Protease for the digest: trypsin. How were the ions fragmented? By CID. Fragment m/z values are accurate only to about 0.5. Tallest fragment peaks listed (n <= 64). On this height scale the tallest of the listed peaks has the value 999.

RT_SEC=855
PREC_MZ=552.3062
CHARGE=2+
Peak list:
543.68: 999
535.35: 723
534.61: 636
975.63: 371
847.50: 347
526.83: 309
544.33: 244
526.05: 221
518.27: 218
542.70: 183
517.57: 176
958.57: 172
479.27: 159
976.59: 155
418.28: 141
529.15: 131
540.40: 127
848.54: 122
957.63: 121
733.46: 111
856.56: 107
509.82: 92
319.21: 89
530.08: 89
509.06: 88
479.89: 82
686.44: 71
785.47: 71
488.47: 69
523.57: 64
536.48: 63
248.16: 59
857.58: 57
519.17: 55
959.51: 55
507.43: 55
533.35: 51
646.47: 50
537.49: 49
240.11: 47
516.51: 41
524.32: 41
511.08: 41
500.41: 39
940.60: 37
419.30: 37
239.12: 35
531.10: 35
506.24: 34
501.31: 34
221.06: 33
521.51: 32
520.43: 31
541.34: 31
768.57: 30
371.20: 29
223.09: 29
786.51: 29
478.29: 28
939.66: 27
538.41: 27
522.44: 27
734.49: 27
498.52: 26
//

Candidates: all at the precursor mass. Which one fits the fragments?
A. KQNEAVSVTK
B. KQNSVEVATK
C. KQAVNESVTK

KQNSVEVATK, choice B.

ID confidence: 0.99
Annotated peaks:
b2-H2O: 239.12
b2-NH3: 240.11
y2: 248.16
y3: 319.21
b3: 371.20
y4: 418.28
y4 iso1: 419.30
b9++ or y9-H2O++: 479.27
b5-NH3: 540.40
b5-NH3 iso1: 541.34
precursor-H2O++: 543.68
y6: 646.47
b6: 686.44
y7: 733.46
y7 iso1: 734.49
b7: 785.47
b7 iso1: 786.51
y8: 847.50
y8 iso1: 848.54
b8: 856.56
b8 iso1: 857.58
b9-NH3: 940.60
b9: 957.63
y9-NH3: 958.57
y9-NH3 iso1: 959.51
y9: 975.63
y9 iso1: 976.59